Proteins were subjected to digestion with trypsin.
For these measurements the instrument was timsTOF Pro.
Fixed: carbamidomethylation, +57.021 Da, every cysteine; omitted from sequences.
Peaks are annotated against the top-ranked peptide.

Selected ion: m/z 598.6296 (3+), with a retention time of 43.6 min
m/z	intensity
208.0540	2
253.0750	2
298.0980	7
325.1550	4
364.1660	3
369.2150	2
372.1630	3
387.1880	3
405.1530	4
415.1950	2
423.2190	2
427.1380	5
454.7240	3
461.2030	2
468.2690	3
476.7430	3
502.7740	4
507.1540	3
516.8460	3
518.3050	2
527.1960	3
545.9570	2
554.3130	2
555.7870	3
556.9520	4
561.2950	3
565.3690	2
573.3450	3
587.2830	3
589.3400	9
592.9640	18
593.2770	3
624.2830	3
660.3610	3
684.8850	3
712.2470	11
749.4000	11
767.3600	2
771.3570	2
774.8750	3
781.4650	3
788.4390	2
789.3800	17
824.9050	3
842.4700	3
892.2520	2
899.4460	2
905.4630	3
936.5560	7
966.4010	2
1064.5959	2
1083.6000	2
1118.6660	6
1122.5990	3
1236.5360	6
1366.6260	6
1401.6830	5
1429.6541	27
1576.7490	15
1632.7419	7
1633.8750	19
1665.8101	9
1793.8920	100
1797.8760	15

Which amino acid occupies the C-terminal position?
Lysine, written K.

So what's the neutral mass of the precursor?
Computed: 1792.867 Da. Method: (m/z − 1.00728) × 3.

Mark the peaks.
[(468.27, "y8^2"), (1633.88, "y14"), (298.10, "b2 +CH"), (427.14, "b3 +E"), (593.28, "b10^2"), (1429.65, "b12 +PF"), (1576.75, "b13 +F"), (592.96, "prec-17^3")]

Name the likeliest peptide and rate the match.
1. CHEGDIFGLRPFFAK: confident

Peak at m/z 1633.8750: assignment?
You are looking at y14 at m/z 1633.8750, which corresponds to the last 14 residues (HEGDIFGLRPFFAK), charge 1+.

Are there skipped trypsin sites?
It has none.

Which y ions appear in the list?
y8 and y14.